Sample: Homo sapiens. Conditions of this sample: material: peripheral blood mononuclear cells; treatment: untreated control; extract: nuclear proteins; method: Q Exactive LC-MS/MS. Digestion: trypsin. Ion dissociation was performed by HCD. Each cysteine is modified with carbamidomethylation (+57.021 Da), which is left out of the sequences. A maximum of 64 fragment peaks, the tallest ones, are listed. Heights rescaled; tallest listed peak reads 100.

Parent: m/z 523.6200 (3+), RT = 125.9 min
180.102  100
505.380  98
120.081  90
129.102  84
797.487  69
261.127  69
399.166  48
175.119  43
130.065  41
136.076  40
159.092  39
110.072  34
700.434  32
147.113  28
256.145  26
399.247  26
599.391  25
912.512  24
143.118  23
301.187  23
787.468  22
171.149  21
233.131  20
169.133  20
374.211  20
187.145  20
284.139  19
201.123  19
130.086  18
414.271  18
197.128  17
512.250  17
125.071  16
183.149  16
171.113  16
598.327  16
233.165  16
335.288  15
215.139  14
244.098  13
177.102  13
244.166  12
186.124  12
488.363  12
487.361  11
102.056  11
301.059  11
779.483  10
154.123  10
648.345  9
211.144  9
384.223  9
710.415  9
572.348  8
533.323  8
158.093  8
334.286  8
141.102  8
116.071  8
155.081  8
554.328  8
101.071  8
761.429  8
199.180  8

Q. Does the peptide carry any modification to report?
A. Yes - oxidation on M2.

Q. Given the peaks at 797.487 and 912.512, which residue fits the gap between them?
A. The spacing comes out at 115.025. That corresponds to aspartate (D), residue mass 115.027.

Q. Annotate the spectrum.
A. 147.113 y1 +K | 244.166 y2 +P | 301.187 y3 +G | 414.271 y4 +I | 599.391 y6 +GK | 700.434 y7 +T | 797.487 y8 +P | 399.247 y8++ | 912.512 y9 +D | 598.327 y11++ +PW | 261.127 b2 +IM(+15.99) | 374.211 b3 +L | 129.102 y1-H2O | 130.086 y1-NH3 | 779.483 y8-H2O | 197.128 b2-CH4SO | 233.131 a2 | 384.223 int(PTGK) | 399.166 int(PWD) | 512.250 int(LPWD) | 554.328 int(PTGKIG) | 159.092 immonium W

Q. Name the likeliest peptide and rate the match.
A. IM(+15.99)LPWDPTGKIGPK - 99%

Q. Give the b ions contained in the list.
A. b2 and b3.

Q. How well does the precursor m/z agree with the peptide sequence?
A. The calculated value is m/z 523.6217, and the resulting error is -3.2 ppm.

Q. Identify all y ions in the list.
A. y1, y2, y3, y4, y6, y7, y8, y9 and y11.